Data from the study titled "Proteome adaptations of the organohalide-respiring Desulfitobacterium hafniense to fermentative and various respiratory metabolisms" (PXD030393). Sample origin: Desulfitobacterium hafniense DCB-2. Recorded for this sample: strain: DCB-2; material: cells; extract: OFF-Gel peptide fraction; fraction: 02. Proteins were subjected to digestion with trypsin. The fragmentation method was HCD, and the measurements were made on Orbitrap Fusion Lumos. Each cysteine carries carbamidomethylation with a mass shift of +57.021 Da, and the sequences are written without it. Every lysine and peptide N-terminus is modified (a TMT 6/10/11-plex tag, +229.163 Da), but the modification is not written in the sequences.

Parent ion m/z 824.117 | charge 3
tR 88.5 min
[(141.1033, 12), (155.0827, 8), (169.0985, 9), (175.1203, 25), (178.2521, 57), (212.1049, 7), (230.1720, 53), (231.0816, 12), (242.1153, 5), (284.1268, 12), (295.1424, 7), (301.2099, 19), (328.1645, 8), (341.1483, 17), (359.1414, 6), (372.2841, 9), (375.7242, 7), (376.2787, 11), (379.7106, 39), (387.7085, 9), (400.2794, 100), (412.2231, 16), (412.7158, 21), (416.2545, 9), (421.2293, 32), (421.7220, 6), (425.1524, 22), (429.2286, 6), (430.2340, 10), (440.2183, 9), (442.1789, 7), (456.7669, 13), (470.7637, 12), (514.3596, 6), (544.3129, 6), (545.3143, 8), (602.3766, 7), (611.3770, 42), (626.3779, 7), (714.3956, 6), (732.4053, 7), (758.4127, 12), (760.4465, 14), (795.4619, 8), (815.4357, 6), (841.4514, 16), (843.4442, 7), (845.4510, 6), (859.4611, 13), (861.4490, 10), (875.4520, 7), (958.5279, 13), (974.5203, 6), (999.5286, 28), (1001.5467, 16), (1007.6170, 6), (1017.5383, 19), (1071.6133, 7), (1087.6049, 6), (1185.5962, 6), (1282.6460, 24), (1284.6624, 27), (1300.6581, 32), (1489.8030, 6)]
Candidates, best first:
#1 AVPNM(+31.99)TVLVPADGVETQQAIR: 90%
Molecular formula: C103[13C]4H181N28[15N]O35S | Matched intensity: 37% | Bond coverage: 10 of 20 | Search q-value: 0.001 | Taxon: Desulfitobacterium hafniense | Precursor neutral mass: 2469.329 Da | Order not fixed by the main ion series: P3-N4, M5-T6, P10-D12, G13-V14, E15-I20
Fragment annotation:
[(141.1033, 12) ?, (155.0827, 8) ?, (169.0985, 9) ?, (175.1203, 25) y1, (178.2521, 57) ?, (212.1049, 7) ?, (230.1720, 53) tag ion, (231.0816, 12) ?, (242.1153, 5) ?, (284.1268, 12) int. PAD, (295.1424, 7) ?, (301.2099, 19) b1, (328.1645, 8) int. QQA, (341.1483, 17) int. PADG, (359.1414, 6) ?, (372.2841, 9) a2, (375.7242, 7) ?, (376.2787, 11) ?, (379.7106, 39) ?, (387.7085, 9) ?, (400.2794, 100) b2, (412.2231, 16) ?, (412.7158, 21) ?, (416.2545, 9) ?, (421.2293, 32) ?, (421.7220, 6) ?, (425.1524, 22) ?, (429.2286, 6) ?, (430.2340, 10) ?, (440.2183, 9) int. PADGV, (442.1789, 7) ?, (456.7669, 13) ?, (470.7637, 12) ?, (514.3596, 6) ?, (544.3129, 6) ?, (545.3143, 8) ?, (602.3766, 7) ?, (611.3770, 42) b4, (626.3779, 7) ?, (714.3956, 6) ?, (732.4053, 7) ?, (758.4127, 12) ?, (760.4465, 14) ?, (795.4619, 8) ?, (815.4357, 6) ?, (841.4514, 16) ?, (843.4442, 7) ?, (845.4510, 6) y7, (859.4611, 13) ?, (861.4490, 10) ?, (875.4520, 7) b6, (958.5279, 13) ?, (974.5203, 6) b7, (999.5286, 28) ?, (1001.5467, 16) y9, (1007.6170, 6) ?, (1017.5383, 19) ?, (1071.6133, 7) ?, (1087.6049, 6) b8, (1185.5962, 6) ?, (1282.6460, 24) ?, (1284.6624, 27) y12, (1300.6581, 32) ?, (1489.8030, 6) ?]